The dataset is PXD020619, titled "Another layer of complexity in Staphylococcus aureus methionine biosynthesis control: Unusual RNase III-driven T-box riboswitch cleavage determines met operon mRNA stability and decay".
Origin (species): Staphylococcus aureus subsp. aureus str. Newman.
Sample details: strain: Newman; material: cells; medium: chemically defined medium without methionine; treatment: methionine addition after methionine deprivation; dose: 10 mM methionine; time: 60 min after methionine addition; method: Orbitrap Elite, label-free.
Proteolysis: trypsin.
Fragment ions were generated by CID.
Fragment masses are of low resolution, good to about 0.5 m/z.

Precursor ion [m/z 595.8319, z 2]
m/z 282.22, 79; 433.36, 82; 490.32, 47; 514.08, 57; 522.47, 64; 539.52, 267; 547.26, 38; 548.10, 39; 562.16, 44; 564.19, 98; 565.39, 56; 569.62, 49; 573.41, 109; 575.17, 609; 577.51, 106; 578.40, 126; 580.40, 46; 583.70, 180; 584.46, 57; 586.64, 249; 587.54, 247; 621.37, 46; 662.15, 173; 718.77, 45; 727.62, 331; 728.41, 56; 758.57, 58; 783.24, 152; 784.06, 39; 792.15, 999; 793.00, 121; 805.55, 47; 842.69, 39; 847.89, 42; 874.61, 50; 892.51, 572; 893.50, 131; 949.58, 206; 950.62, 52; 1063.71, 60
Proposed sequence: IK[Carbamidomethyl]SQLMTANK
Estimated confidence: possible, 50%
Not ruled out: [Carbamidomethyl]-IKSQLMTANK [unlikely, 20%]
Measured neutral mass: 1189.649 Da
Peak labels for the first candidate: 282.22: b2-17, 433.36: y4, 539.52: y9^2, 547.26: y5-17, 564.19: y5, 586.64: precursor-18^2, 758.57: b6, 805.55: y7, 842.69: b7-17, 874.61: y8-18, 892.51: y8, 893.50: y8 isotope